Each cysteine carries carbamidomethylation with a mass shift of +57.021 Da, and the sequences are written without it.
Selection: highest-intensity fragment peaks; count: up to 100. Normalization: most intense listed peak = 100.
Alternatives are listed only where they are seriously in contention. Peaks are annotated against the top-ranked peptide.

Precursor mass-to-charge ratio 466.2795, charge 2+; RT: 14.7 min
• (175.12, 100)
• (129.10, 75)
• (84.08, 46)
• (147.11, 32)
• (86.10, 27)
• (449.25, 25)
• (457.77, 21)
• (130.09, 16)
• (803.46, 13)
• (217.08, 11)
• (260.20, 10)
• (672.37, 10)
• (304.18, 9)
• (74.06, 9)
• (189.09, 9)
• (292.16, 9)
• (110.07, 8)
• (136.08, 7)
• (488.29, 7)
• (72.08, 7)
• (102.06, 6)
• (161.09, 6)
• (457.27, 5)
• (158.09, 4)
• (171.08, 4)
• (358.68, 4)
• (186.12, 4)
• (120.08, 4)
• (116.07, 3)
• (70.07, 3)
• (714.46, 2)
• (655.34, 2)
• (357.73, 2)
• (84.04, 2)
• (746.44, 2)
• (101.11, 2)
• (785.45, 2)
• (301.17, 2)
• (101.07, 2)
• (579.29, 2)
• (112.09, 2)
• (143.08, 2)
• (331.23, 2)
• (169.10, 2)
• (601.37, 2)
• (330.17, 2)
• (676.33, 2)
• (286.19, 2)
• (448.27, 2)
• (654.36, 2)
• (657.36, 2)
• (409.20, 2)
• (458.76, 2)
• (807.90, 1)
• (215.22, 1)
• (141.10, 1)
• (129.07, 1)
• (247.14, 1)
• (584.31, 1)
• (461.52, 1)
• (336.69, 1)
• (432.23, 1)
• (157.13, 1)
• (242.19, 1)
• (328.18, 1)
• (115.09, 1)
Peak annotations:
- 147.11: y1 +K
- 260.20: y2 +I
- 331.23: y3 +A
- 746.44: y7
- 803.46: y8 +G
- 186.12: b2 +KG
- 301.17: b6(2+)
- 672.37: b7 +A
- 336.69: b7(2+)
- 785.45: b8 +I
- 129.10: y1-H2O
- 130.09: y1-NH3
- 242.19: y2-H2O
- 169.10: b2-NH3
- 584.31: b6-NH3
- 292.16: b6-H2O(2+)
- 654.36: b7-H2O
- 655.34: b7-NH3
- 328.18: b7-NH3(2+)
- 101.11: a1
- 457.27: p-H2O(2+)
- 457.77: p-NH3(2+)
- 84.04: imm Q-NH3
- 84.08: imm K-NH3
- 86.10: imm L/I
- 101.07: imm Q
ID: KGSSLQAIK
Chance of being right: 90%
Other possibilities: n/a
Mods: none
Chemical formula: C40H74N12O13
Monoisotopic mass: 930.5498 Da
Mass error: -5.8 ppm
Cleavages seen: 5 of 8
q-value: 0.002
Order not fixed by the main ion series: S3-Q6

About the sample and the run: Species of origin: Nasonia vitripennis. The digestion used trypsin. Recorded on Q Exactive HF.